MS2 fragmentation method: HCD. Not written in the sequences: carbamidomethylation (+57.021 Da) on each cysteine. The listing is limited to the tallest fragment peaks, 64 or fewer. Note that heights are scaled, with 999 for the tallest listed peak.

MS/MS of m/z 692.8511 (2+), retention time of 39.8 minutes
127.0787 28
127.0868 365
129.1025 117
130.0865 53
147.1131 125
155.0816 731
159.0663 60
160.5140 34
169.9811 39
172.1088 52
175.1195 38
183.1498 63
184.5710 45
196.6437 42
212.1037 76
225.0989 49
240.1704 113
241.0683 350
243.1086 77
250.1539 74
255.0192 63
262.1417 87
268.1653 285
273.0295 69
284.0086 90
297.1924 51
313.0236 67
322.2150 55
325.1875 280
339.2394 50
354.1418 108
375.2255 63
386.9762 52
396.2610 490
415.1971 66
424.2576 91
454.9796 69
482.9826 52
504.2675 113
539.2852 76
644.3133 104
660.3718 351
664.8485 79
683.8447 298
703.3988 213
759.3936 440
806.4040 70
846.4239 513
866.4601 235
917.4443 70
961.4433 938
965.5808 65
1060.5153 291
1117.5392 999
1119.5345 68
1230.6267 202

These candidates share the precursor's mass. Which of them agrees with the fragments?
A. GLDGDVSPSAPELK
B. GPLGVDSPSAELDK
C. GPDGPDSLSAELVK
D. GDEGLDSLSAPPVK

Chosen: B (GPLGVDSPSAELDK). A count of matched b and y ions gives 1 for A, 15 for B, 3 for C and 1 for D.

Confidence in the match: 0.99
Peak identities:
- y11, 1117.5392
- y9, 961.4433
- b2, 155.0816
- y8, 846.4239
- a5, 396.2610
- y7, 759.3936
- a2, 127.0868
- precursor-H2O++, 683.8447
- y10, 1060.5153
- b3, 268.1653
- b4, 325.1875
- y12, 1230.6267
- y1, 147.1131
- y1-H2O, 129.1025
- a3, 240.1704
- y4, 504.2675
- b5, 424.2576
- y2, 262.1417
- b6, 539.2852
- b3-H2O, 250.1539
- y8-NH3++, 415.1971
- y3, 375.2255
- y1-NH3, 130.0865
- a4, 297.1924